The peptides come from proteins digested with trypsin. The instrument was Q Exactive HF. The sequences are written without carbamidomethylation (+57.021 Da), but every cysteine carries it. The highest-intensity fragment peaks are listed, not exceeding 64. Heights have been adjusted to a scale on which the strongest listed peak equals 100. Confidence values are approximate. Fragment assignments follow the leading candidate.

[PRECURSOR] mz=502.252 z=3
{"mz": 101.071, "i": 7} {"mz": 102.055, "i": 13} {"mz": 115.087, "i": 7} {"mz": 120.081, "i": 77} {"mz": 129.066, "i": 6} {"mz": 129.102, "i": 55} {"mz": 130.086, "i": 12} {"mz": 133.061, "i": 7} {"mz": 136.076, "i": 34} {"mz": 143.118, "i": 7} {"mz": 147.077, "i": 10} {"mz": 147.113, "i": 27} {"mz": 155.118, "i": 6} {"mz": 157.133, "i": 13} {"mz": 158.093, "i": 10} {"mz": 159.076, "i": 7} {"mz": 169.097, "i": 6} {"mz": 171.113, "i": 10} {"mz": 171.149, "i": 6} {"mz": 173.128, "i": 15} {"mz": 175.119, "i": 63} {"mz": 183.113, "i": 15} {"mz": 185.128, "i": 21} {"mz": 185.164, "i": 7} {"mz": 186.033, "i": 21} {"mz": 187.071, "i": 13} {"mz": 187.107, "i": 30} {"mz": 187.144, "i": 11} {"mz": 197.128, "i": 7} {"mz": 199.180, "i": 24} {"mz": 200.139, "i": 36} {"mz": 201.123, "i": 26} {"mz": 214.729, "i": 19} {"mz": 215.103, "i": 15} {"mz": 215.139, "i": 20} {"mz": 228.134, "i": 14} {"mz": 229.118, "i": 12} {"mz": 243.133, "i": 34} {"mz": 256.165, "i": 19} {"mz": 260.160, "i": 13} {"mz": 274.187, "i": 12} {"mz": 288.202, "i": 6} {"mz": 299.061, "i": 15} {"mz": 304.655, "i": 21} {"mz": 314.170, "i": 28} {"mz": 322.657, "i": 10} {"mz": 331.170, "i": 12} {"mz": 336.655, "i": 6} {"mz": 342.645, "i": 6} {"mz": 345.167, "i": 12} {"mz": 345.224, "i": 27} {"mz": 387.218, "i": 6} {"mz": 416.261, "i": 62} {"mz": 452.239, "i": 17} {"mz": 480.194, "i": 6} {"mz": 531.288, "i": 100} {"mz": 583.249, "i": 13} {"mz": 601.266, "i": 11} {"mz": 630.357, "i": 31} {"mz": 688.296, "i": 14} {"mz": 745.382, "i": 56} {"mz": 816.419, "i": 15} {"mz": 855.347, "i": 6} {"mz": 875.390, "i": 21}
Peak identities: y1 (175.119), y2 (274.187), y3 (345.224), y4 (416.261), y5 (531.288), y6 (630.357), y7 (745.382), y8 (816.419), b6^2 (345.167), b8 (875.390), y1-17 (158.093), b5-17 (601.266), b6-17^2 (336.655)
Rank 1: LKDM[Oxidation]NAADVDAAVR
Probability correct: 0.98
Mods: oxidation on M4
Chemical formula: C61H105N19O23S
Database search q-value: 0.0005